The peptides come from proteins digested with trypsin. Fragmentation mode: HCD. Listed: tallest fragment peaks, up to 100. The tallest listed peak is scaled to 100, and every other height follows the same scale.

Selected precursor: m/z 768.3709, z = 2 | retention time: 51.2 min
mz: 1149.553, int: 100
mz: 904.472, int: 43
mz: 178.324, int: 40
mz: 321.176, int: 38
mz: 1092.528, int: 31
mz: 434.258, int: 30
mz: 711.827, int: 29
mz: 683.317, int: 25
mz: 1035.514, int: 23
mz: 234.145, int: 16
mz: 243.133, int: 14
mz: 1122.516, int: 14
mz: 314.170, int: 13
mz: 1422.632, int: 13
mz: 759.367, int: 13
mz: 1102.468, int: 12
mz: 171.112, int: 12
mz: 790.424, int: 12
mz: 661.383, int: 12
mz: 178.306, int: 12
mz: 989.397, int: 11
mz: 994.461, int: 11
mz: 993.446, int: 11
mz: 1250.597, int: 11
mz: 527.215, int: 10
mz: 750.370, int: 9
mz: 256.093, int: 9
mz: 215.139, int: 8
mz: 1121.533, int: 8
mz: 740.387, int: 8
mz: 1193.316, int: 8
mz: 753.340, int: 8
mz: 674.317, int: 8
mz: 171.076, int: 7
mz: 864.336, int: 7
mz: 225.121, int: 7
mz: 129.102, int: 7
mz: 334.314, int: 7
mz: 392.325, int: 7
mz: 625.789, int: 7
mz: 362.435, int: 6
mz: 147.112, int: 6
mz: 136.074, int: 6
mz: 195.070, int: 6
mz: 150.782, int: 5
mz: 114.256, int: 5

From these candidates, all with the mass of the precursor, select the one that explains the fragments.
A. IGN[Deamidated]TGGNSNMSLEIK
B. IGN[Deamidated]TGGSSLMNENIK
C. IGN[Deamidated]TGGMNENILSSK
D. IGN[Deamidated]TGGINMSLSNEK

C, sequence IGN[Deamidated]TGGMNENILSSK. Matched b and y ions: 9 for A, 9 for B, 17 for C and 9 for D.

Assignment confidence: 99%
Assigned peaks: 1149.553 is y11, 904.472 is y8, 321.176 is y3, 1092.528 is y10, 434.258 is y4, 711.827 is y14²⁺, 683.317 is y13²⁺, 1035.514 is y9, 234.145 is y2, 1422.632 is y14, 759.367 is precursor-H2O²⁺, 1102.468 is b11, 171.112 is b2, 790.424 is y7, 661.383 is y6, 989.397 is b10, 1250.597 is y12, 674.317 is y13-H2O²⁺, 129.102 is y1-H2O, 147.112 is y1